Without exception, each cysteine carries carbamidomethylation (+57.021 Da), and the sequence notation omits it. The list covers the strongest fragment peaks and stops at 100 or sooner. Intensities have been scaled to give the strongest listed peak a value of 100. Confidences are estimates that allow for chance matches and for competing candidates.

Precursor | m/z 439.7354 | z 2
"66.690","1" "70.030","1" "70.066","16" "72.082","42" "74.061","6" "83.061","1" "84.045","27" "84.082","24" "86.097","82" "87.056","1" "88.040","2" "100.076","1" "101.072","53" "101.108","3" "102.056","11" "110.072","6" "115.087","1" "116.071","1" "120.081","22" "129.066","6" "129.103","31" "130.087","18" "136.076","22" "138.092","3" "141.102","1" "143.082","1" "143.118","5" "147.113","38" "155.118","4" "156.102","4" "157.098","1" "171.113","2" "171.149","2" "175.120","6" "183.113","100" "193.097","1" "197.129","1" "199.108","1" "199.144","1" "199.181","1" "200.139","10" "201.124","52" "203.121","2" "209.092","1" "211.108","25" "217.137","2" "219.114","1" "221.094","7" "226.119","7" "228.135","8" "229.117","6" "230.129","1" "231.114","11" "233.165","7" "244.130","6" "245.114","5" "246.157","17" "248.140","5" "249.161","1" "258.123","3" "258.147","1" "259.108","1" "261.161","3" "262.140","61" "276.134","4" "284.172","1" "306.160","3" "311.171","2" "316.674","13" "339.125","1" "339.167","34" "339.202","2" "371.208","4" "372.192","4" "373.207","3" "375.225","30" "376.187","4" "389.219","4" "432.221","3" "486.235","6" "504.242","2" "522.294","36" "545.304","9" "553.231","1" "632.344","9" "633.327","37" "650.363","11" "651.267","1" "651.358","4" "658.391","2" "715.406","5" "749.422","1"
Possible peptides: {"EVQFLDK": "confident, 99%"}
PTMs: none
Elemental formula: C40H63N9O13
Calculated monoisotopic mass: 877.4545 Da
Error: +1.9 ppm
Matched intensity: 70%
Bond coverage: 6 of 6
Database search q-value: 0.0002
From protein: Fibrinogen-like protein 1 (Fgl1, Q71KU9)
Residues: 61-67
Taxon: Mus musculus
Fragment ions: 86.097 imm. L/I | 262.140 y2 | 101.072 imm. Q | 201.124 a2 | 72.082 imm. V | 147.113 y1 | 633.327 y5-NH3 | 522.294 y4 | 339.167 b3-H2O | 129.103 y1-H2O | 375.225 y3 | 84.045 imm. E-H2O | 211.108 b2-H2O | 84.082 imm. K-NH3 | 120.081 imm. F | 130.087 y1-NH3 | 316.674 y5-H2O++ | 102.056 a1 | 200.139 int(VQ-CO) | 632.344 y5-H2O | 228.135 int(VQ) | 233.165 int(FL-CO) | 486.235 b4-H2O | 244.130 y2-H2O | 229.117 b2 | 248.140 int(QF-CO) | 245.114 y2-NH3 | 276.134 int(QF) | 376.187 int(FLD) | 389.219 int(QFL) | 261.161 int(FL) | 101.108 imm. K | 88.040 imm. D | 504.242 b4 | 749.422 y6

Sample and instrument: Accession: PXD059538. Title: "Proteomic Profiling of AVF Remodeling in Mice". The sample derives from Mus musculus. Sample conditions: material: inferior vena cava tissue; time: postoperative day 7. Digestion of the proteins employed trypsin. Instrument for these spectra: Q Exactive HF.